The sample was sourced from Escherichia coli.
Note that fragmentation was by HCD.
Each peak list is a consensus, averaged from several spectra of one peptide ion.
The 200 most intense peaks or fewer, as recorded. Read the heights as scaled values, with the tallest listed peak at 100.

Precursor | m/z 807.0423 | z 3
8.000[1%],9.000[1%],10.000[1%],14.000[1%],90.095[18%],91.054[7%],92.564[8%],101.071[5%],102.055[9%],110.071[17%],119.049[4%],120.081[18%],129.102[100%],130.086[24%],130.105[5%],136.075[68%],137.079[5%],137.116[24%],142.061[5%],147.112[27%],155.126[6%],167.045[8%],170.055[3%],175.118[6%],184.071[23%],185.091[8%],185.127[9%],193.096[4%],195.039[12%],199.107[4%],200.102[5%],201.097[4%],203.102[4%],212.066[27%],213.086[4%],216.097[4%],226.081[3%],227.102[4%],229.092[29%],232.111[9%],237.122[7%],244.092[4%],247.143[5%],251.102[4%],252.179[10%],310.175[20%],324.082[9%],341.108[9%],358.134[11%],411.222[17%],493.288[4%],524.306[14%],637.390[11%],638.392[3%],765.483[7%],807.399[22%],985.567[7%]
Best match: NNETTSCKYDYDGYKILTYK
Assignment confidence: 90%
Mods: none; Molecular formula: C107H159N25O37S; Calculated monoisotopic mass: 2418.1049 Da; Share of listed intensity explained: 63%; Residues the ladder does not order: T4-D12, G13-Y14
Peak assignments: E immonium (102.055) | y1-H2O (129.102) | y1-NH3 (130.086) | y1-H2O 13C (130.105) | Y immonium (136.075) | Y immonium 13C (137.079) | y1 (147.112) | int. TT-H2O (185.091) | a2 (201.097) | int. TT (203.102) | b2-NH3 (212.066) | int. NE-CO (216.097) | int. NE-H2O (226.081) | b2 (229.092) | int. CK (232.111) | int. NE (244.092) | y2 (310.175) | b3-NH3 (341.108) | b3 (358.134) | y3 (411.222) | y8^2 (493.288) | y4 (524.306) | y5 (637.390) | y5 13C (638.392) | y6 (765.483) | y8 (985.567)